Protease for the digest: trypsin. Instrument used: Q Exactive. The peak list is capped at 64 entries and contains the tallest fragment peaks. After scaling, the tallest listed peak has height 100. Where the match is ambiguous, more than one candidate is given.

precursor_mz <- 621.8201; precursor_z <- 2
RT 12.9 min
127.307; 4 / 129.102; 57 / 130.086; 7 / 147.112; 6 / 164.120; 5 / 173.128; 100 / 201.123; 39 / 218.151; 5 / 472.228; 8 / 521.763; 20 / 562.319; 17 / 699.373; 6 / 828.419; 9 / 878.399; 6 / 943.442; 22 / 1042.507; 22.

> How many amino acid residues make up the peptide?
11 residues in total.

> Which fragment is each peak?
  129.10 y1-H2O
  130.09 y1-NH3
  147.11 y1
  173.13 a2
  201.12 b2
  218.15 y2
  472.23 y8++
  521.76 y9++
  562.32 y5
  699.37 y6
  828.42 y7
  943.44 y8
  1042.51 y9

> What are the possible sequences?
SIVDEHTDKAK
Match confidence: firm, 99%
Not ruled out: nothing close